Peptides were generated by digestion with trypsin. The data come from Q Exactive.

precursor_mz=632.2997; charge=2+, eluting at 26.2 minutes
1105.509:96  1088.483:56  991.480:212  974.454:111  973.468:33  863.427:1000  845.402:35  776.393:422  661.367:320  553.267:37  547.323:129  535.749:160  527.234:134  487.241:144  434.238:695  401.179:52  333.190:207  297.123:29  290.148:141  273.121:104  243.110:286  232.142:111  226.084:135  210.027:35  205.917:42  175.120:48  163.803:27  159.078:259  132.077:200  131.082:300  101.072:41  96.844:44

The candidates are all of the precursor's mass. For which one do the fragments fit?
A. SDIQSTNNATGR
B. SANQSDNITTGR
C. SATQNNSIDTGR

B, that is, SANQSDNITTGR.

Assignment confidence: 0.99
Peak annotations: 101.072 is imm. Q | 131.082 is a2 | 159.078 is b2 | 175.120 is y1 | 232.142 is y2 | 243.110 is internal NQ | 273.121 is b3 | 333.190 is y3 | 401.179 is b4 | 434.238 is y4 | 487.241 is y9-H2O²⁺ | 547.323 is y5 | 553.267 is y10²⁺ | 661.367 is y6 | 776.393 is y7 | 863.427 is y8 | 973.468 is y9-H2O | 974.454 is y9-NH3 | 991.480 is y9